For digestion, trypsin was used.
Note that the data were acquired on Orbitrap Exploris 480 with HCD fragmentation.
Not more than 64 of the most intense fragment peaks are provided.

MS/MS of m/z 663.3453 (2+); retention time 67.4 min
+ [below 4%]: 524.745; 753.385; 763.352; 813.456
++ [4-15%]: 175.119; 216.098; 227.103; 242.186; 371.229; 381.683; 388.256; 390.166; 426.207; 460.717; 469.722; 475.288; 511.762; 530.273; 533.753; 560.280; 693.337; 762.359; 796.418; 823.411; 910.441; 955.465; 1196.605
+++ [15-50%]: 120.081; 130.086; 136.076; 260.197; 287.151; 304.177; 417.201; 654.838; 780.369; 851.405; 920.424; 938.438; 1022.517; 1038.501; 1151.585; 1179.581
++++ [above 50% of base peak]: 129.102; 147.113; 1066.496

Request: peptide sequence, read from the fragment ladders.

The precursor, m/z 663.3453 with charge state 2+, has neutral mass 1324.676 Da.

Stepping through the y ions from the C-terminus, beginning from water plus a proton (19.018):
y1 147.113: +128.095 = K
y2 260.197: +113.084 = L/I
y3 388.256: +128.059 = Q
y4 475.288: +87.032 = S
y ion 796.418: +321.130 = a gap (residues unknown)
y ion 1022.517: +226.099 = a gap consistent with E + P
What remains between the final y ion and the whole peptide (MH+)? 303.17 = a gap consistent with F + R

Here is the b series, read from the N-terminus and starting from a proton (1.007):
b2 304.177: +303.170 = a gap consistent with F + R
b4 530.273: +226.096 = a gap consistent with E + P
b5 693.337: +163.064 = Y
b6 780.369: +87.032 = S
b7 851.405: +71.036 = A
b8 938.438: +87.033 = S
b9 1066.496: +128.058 = Q
b10 1179.581: +113.085 = L/I
Going from the last b ion to the whole peptide (MH+ minus water): 128.09 = K

That gives {303.170}{226.096}YSASQLK; these steps do not settle the rest. Leu and Ile weigh the same, so both are written L.

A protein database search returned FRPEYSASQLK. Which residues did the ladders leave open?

Gap 303.170 -> FR (303.170)
Gap 226.096 -> PE (226.095)
The peptide's calculated mass is 1324.678 Da.

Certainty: 0.99
Matched peaks: 1066.496 (b9), 147.113 (y1), 129.102 (y1-H2O), 130.086 (y1-NH3), 287.151 (b2-NH3), 1038.501 (a9), 260.197 (y2), 851.405 (b7), 1151.585 (a10), 938.438 (b8), 1022.517 (y9), 304.177 (b2), 1179.581 (b10), 920.424 (b8-H2O), 417.201 (b7-H2O++), 780.369 (b6), 120.081 (F immonium), 654.838 (prec-NH3++), 136.076 (Y immonium), 460.717 (b8-H2O++), 469.722 (b8++), 910.441 (a8), 216.098 (internal SQ), 475.288 (y4), 693.337 (b5), 511.762 (y9++), 530.273 (b4), 371.229 (y3-NH3), 762.359 (b6-H2O), 823.411 (a7), 796.418 (y7), 242.186 (y2-H2O), 381.683 (b6-H2O++), 426.207 (b7++), 227.103 (internal PE), 388.256 (y3), 390.166 (internal PEY), 533.753 (b9++), 524.745 (b9-H2O++)